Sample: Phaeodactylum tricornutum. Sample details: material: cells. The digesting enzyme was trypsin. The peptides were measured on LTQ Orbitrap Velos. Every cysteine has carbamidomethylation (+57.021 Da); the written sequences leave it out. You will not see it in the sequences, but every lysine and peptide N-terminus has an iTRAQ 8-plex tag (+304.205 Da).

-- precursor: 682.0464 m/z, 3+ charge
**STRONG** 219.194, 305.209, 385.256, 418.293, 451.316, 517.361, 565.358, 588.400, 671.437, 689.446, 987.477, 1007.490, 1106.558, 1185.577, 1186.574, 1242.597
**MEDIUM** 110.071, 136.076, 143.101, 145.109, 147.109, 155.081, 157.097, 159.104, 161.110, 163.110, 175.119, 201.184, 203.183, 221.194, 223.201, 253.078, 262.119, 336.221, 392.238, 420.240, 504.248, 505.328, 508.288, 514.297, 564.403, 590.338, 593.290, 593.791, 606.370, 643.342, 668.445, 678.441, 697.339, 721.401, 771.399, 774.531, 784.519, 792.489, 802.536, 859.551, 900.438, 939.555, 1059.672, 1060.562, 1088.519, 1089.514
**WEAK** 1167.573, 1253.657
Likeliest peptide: IVATIGPTSEQEEPLR [0.99]
Mods: only the fixed ones
Chemical formula: C82[13C]7H150N23[15N]O30
Precursor error: +0.9 ppm
Intensity explained: 43%
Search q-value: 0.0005
From protein: Pyruvate kinase barrel domain-containing protein (PTTT1_LOCUS31945, A0A8J9T940)
Position in protein: 61-76
Protein's organism: Phaeodactylum tricornutum
Annotation: 175.119 (y(1)), 385.256 (y(3)), 418.293 (b(1)), 514.297 (y(4)), 517.361 (b(2)), 588.400 (b(3)), 593.290 (y(10)++), 593.791 (y(10)++ isotope), 643.342 (y(5)), 671.437 (b(4)-H2O), 689.446 (b(4)), 771.399 (y(6)), 784.519 (b(5)-H2O), 802.536 (b(5)), 859.551 (b(6)), 900.438 (y(7)), 987.477 (y(8)), 1088.519 (y(9)), 1089.514 (y(9) isotope), 1167.573 (y(10)-H2O), 1185.577 (y(10)), 1186.574 (y(10) isotope), 1242.597 (y(11))